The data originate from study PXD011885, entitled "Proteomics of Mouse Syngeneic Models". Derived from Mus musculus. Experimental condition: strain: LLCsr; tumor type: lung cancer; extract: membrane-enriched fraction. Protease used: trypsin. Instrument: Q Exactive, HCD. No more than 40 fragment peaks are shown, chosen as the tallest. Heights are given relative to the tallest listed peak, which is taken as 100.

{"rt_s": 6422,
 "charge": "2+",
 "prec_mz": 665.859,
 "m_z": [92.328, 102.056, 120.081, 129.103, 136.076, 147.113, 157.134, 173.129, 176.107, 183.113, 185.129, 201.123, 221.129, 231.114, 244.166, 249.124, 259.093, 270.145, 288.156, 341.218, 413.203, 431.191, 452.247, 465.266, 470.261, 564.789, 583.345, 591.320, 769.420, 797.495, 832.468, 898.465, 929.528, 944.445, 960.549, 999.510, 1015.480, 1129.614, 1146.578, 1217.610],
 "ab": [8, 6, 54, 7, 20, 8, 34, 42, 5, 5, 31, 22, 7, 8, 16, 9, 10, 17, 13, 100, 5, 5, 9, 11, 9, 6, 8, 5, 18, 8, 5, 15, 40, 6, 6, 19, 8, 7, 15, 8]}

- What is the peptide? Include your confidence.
  IAFTEWIEPPK
Confidence: almost certain, 99%

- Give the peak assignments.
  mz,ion
147.11,y1
244.17,y2
341.22,y3
470.26,y4
583.35,y5
769.42,y6
898.47,y7
999.51,y8
1146.58,y9
1217.61,y10
185.13,b2
129.10,y1-18
452.25,y4-18
564.79,y9-18^2
157.13,a2
221.13,FT-28 internal
231.11,FT-18 internal
249.12,FT internal
102.06,immonium E
120.08,immonium F

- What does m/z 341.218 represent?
  m/z 341.218 is y3: the last 3 residues (PPK), charge 1+.

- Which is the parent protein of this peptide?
  SWI/SNF-related matrix-associated actin-dependent regulator of chromatin subfamily A member 5 (Smarca5, Q91ZW3), residues 724 to 734.